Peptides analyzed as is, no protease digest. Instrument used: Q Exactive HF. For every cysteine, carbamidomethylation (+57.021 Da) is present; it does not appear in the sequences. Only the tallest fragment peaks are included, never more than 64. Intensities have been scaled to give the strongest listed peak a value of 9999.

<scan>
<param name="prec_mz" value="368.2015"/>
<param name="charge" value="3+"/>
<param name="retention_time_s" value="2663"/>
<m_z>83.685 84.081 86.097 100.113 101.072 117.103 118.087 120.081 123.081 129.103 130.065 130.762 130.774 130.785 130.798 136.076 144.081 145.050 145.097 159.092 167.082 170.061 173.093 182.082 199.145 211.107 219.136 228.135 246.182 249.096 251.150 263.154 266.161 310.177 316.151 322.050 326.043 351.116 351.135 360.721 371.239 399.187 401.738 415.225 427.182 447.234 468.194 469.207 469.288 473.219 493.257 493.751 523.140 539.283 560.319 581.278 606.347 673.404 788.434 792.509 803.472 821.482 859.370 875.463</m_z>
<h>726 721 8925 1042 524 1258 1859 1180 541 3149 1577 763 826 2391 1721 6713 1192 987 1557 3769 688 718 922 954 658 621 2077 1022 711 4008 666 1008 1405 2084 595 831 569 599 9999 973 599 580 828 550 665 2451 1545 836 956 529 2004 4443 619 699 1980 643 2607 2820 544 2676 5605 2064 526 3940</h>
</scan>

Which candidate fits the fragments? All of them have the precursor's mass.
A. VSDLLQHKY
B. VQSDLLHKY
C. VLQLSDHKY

Option B. Matched fragment ions of the b and y series: 4 for A, 8 for B and 3 for C.

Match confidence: 99%
Peak identities: imm(K-NH3) 84.081, imm(L/I) 86.097, imm(Q) 101.072, imm(Y) 136.076, y1 182.082, b2-NH3 211.107, b2 228.135, y2 310.177, internal SDL 316.151, y3 447.234, y8-H2O^2 493.257, y8-NH3^2 493.751, y4 560.319, y5 673.404, y6 788.434, y7 875.463